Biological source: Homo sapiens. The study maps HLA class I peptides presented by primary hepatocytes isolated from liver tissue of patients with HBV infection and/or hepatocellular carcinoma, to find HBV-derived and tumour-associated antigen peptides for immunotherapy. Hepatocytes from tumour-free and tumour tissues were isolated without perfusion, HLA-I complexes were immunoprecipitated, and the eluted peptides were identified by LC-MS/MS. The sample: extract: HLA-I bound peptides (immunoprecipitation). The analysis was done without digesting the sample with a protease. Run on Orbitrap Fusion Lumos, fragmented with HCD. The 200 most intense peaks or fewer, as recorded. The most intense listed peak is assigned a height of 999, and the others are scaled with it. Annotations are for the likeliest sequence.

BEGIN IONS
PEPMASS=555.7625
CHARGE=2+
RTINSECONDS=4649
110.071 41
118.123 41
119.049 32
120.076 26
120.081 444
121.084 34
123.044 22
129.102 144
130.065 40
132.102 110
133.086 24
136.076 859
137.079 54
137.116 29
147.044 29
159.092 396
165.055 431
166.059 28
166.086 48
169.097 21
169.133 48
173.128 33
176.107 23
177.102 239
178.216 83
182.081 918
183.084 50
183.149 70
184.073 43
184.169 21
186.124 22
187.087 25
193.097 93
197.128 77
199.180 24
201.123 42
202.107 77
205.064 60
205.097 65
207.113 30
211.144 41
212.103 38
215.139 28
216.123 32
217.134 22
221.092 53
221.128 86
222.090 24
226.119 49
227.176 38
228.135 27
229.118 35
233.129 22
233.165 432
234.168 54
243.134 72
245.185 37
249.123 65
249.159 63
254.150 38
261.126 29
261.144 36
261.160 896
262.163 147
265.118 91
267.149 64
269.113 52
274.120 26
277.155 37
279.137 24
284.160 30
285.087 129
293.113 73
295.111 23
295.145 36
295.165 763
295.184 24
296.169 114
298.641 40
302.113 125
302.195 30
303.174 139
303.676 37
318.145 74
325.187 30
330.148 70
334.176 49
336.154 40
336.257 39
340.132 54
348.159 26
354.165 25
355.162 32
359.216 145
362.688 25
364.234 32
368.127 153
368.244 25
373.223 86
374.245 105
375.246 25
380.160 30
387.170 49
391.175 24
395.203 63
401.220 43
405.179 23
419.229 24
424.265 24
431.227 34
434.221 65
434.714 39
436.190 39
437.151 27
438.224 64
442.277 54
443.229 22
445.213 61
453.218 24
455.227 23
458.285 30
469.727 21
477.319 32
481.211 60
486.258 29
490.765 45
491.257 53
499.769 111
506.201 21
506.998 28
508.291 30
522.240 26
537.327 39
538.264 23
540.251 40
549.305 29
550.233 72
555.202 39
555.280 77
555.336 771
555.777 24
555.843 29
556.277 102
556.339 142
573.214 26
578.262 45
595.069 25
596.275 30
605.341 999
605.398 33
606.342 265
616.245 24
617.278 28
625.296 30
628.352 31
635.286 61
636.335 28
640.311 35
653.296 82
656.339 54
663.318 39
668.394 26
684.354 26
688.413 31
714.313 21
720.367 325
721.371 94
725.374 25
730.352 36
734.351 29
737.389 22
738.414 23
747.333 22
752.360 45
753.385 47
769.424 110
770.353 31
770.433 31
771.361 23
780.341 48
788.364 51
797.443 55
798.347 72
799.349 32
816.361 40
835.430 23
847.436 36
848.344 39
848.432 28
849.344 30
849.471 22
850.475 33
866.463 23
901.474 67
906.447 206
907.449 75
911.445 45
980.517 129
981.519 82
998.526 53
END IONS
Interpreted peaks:
y1: 182.081
Y immonium: 136.076
y2: 295.165
F immonium: 120.081
internal M[Oxidation]GY: 368.127
y2 isotope: 296.169
a2: 221.128
b6: 653.296
b3-H2O: 318.145
b7-H2O: 798.347
internal SIM[Oxidation]-H2O: 330.148
b2: 249.123
b6-H2O: 635.286
internal IM[Oxidation]GY: 481.211
Y immonium isotope: 137.079
a7: 788.364
y1 isotope: 183.084
internal GYL: 334.176
b7-CH4SO: 752.360
b5-H2O: 578.262
b7: 816.361
b3: 336.154
y2-H2O: 277.155
b4-H2O: 431.227
F immonium isotope: 121.084
b7-H2O isotope: 799.349
b5: 596.275
internal SIM[Oxidation]: 348.159
internal SIM[Oxidation]G: 405.179
Candidate: FTSIM[Oxidation]GYLY
Assignment confidence: 99%
Close rivals: none in contention
Elemental formula: C53H75N9O15S
Error: +0.1 ppm
Explained intensity: 26%
Bonds covered: 6 of 8
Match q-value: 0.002
Species: Homo sapiens